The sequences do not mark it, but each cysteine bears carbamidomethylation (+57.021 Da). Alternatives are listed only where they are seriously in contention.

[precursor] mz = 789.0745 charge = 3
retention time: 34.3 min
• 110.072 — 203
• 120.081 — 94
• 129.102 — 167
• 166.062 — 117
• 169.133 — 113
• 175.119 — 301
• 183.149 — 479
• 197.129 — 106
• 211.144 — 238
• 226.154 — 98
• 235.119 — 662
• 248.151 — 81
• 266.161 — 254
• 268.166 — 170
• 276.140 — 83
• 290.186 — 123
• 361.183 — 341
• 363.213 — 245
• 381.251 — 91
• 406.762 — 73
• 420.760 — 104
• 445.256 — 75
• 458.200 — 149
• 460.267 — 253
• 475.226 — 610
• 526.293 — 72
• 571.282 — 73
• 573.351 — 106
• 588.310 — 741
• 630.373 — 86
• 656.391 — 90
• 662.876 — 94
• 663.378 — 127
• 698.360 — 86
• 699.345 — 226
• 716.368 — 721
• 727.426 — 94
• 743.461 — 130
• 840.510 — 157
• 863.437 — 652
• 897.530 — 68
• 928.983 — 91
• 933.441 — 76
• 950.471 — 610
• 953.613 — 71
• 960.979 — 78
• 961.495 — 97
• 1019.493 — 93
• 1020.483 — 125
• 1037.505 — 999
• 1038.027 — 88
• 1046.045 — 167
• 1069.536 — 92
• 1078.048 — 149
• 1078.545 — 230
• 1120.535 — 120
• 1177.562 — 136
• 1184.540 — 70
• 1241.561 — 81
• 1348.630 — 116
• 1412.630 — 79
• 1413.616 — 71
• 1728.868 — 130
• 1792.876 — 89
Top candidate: LPPHKPVALGNGM(ox)SSFQLNGER - 99%
Modifications: oxidation on M13; Precursor error: +0.3 ppm; Explained intensity: 89%; Bond coverage: 15 of 21; Protein: Mitogen-activated protein kinase kinase kinase kinase 3 (MAP4K3, Q8IVH8); Precursor neutral mass: 2364.202 Da
Fragment ions: {"immonium H": 110.072, "immonium F": 120.081, "PV-CO internal": 169.133, "y1": 175.119, "a2": 183.149, "PV internal": 197.129, "b2": 211.144, "KP internal": 226.154, "PH internal": 235.119, "HK internal": 266.161, "PVA internal": 268.166, "b3-H2O": 290.186, "y3": 361.183, "PHK internal": 363.213, "PVAL internal": 381.251, "b8++": 420.760, "b4": 445.256, "y4-NH3": 458.200, "PPHK internal": 460.267, "y4": 475.226, "y5-NH3": 571.282, "b5": 573.351, "y5": 588.310, "PHKPVA internal": 630.373, "PPHKPV internal": 656.391, "y6-H2O": 698.360, "y6-NH3": 699.345, "y6": 716.368, "b8": 840.510, "y7": 863.437, "y18-CH4SO++": 928.983, "y8-NH3": 933.441, "y8": 950.471, "y18++": 960.979, "y9-H2O": 1019.493, "y9-NH3": 1020.483, "y9": 1037.505, "y20-CH4SO++": 1046.045, "y20-NH3++": 1069.536, "y20++": 1078.048, "y20++ M+1": 1078.545, "y10-CH4SO": 1120.535, "y11-CH4SO": 1177.562, "y10": 1184.540, "y11": 1241.561, "y13-CH4SO": 1348.630, "y13": 1412.630, "y17-CH4SO": 1728.868, "y17": 1792.876}

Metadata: The specimen is from Homo sapiens. The proteins underwent trypsin digestion. Precursors were fragmented using HCD.